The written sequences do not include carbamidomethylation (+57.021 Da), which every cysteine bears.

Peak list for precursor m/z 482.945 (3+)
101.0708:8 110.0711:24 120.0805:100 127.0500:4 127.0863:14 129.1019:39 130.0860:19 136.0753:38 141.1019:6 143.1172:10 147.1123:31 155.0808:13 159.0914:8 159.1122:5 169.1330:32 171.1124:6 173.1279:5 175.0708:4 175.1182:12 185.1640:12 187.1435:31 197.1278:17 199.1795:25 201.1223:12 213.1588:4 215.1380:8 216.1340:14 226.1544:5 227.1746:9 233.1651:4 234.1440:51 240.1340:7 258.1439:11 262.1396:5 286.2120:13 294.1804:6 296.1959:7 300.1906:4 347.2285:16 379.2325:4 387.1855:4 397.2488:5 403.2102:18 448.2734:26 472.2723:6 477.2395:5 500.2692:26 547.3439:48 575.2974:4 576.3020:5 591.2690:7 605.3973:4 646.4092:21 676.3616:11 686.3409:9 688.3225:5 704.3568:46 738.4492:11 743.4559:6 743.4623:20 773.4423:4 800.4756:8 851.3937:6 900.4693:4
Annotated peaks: 120.0805 = F immonium; 127.0863 = internal GP-CO; 129.1019 = y1-H2O; 130.0860 = y1-NH3; 147.1123 = y1; 155.0808 = internal GP; 169.1330 = internal PV-CO; 173.1279 = internal VT-CO; 197.1278 = internal PV; 201.1223 = internal VT; 240.1340 = b2-H2O; 258.1439 = b2; 296.1959 = internal PVV; 300.1906 = internal VVT; 347.2285 = y3; 387.1855 = b3; 448.2734 = y4; 472.2723 = a4; 500.2692 = b4; 547.3439 = y5; 646.4092 = y6; 676.3616 = a6; 686.3409 = b6-H2O; 704.3568 = b6; 743.4623 = y7; 800.4756 = y8; 900.4693 = b8
Match: KEEIFGPVVTVTK
Certainty: 0.99
Alternative assignments: -
Modified residues: none; Elemental formula: C67H111N15O20; Theoretical neutral mass: 1445.8130 Da; Share of listed intensity explained: 58%; Protein match: Aldehyde dehydrogenase 5, mitochondrial (DASC09_041190, A0AAV5QQU9); Observed mass: 1445.813 Da; Order taken from the database: K1-E2, V11-T12

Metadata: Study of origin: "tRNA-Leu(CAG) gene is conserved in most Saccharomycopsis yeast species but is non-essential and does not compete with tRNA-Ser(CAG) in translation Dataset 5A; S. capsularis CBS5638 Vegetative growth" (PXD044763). Species of origin: Saccharomycopsis capsularis. Experimental condition: strain: CBS5638; material: cells; time: 3 days (vegetative growth); medium: YPD agar. The digest was prepared with trypsin. Acquired on Q Exactive. Multiply charged fragments may be listed at their singly charged m/z, since the data were charge-deconvoluted.